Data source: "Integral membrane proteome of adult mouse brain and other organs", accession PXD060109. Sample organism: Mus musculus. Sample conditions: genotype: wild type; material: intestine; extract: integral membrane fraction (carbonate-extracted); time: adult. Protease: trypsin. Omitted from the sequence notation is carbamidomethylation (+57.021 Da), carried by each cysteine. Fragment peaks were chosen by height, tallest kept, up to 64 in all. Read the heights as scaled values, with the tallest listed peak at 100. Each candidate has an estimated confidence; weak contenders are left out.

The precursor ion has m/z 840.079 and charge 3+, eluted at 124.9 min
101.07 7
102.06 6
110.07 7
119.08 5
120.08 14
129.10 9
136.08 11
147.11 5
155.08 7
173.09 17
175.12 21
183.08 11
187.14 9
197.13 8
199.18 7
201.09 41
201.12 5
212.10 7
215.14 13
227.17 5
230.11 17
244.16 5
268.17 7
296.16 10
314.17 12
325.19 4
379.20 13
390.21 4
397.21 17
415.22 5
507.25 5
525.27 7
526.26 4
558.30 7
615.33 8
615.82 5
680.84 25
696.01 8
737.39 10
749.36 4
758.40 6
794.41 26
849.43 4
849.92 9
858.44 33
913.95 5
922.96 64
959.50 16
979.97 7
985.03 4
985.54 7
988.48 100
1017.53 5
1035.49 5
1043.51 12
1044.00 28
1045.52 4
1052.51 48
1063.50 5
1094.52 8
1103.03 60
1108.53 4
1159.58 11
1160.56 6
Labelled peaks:
175.12  y(1)
749.36  y(6)
959.50  y(8)
558.30  y(9)²⁺
615.33  y(10)²⁺
680.84  y(11)²⁺
737.39  y(12)²⁺
794.41  y(13)²⁺
858.44  y(14)²⁺
922.96  y(15)²⁺
988.48  y(16)²⁺
1052.51  y(17)²⁺
1103.03  y(18)²⁺
201.09  b(2)
314.17  b(3)
415.22  b(4)
1044.00  b(18)²⁺
849.43  y(14)-H2O²⁺
849.92  y(14)-NH3²⁺
913.95  y(15)-H2O²⁺
979.97  y(16)-NH3²⁺
1043.51  y(17)-H2O²⁺
1094.52  y(18)-NH3²⁺
183.08  b(2)-H2O
296.16  b(3)-H2O
397.21  b(4)-H2O
525.27  b(5)-H2O
1035.49  b(18)-NH3²⁺
102.06  a(1)
173.09  a(2)
187.14  int(LT-CO)
197.13  int(LT-H2O)
201.12  int(LS)
212.10  int(TQ-H2O)
215.14  int(LT)
230.11  int(TQ)
101.07  imm(Q)
Peptide: EALTQMEQNIMNRPLSVMQER (confidence 0.99)
Formula: C103H176N32O35S3
Matched intensity: 80%
Bond coverage: 15 of 20
Taxon: Mus musculus
Order not fixed by the main ion series: E1-A2, P14-L15, S16-M18, Q19-E20